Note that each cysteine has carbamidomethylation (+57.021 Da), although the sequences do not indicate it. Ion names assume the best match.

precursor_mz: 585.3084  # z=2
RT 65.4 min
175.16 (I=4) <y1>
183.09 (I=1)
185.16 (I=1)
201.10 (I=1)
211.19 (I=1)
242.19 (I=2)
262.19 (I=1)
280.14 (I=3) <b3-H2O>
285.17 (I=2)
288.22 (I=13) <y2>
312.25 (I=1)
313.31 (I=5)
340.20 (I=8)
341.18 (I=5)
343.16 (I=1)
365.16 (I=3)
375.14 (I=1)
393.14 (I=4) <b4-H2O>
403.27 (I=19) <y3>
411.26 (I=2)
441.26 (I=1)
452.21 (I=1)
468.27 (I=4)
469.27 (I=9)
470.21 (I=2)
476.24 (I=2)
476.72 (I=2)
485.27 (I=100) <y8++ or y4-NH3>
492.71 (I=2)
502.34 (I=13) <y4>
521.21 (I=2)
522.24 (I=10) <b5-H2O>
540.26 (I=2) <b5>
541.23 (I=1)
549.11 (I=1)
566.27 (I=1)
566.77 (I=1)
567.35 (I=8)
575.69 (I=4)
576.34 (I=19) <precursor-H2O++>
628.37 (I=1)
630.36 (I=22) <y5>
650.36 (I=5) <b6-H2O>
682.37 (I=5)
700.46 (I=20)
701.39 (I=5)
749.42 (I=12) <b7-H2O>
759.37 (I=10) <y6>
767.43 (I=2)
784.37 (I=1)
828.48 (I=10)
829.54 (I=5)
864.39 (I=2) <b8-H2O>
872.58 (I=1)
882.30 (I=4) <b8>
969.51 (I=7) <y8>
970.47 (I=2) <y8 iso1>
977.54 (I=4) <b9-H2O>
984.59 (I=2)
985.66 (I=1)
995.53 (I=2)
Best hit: EAPLEQVDIR
P(correct): 0.99
Modifications: none
Theoretical neutral mass: 1168.6088 Da
Precursor error: -5.6 ppm
Bonds covered: 7 of 9
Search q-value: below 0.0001
Protein: Pyruvate phosphate dikinase AMP/ATP-binding domain-containing protein (AB1Y20_016563, A0AB34IA73)
Protein positions: 833-842
Residues whose order the peaks leave open: E1-A2, P3-L4

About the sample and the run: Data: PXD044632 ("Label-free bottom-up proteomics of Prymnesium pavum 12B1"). Organism: Prymnesium parvum. The sample: strain: 12B1; material: lyophilized cell pellet; extract: tryptic peptides (urea/SDS lysate). The proteins underwent trypsin digestion. Mass spectrometer Orbitrap Fusion, fragmentation CID. Expect fragment mass errors of up to 0.5 m/z.